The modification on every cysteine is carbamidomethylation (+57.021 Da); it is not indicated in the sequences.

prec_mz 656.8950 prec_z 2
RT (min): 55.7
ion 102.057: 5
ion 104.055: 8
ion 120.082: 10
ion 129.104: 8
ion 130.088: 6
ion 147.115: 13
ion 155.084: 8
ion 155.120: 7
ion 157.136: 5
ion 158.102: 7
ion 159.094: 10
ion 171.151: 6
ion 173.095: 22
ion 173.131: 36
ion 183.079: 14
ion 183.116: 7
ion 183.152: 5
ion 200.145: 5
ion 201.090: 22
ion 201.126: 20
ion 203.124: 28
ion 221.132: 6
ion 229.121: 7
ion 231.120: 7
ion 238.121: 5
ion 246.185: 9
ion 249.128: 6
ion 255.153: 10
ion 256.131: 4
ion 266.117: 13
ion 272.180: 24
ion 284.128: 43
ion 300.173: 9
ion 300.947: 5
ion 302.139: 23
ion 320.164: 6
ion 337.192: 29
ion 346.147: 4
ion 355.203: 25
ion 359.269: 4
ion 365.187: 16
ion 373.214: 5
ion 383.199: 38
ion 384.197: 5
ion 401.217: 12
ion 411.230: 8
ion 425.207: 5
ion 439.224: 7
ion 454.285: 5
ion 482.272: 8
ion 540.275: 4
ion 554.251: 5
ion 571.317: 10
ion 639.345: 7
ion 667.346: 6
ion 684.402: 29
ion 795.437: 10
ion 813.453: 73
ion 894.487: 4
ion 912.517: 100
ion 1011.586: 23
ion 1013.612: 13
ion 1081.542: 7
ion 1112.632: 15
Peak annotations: y1-NH3 = 130.088; y1 = 147.115; imm(W) = 159.094; a2 = 272.180; b2 = 300.173; b3 = 401.217; b4-H2O = 482.272; y9 = 1013.612
Best match: WLTVPLQTLNK
ID confidence: 0.90
Modifications: none
Formula: C62H101N15O16
Theoretical neutral mass: 1311.7551 Da
Precursor mass error: +15.5 ppm
Bond coverage: 3 of 10
Measured neutral mass: 1311.775 Da

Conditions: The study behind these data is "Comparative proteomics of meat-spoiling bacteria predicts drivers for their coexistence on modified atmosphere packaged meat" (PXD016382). The sample: material: bacterial cells; medium: meat simulation medium; time: exponential growth phase. The proteins were cleaved with trypsin. The measurements used Q Exactive HF-X as the mass spectrometer and HCD for fragmentation.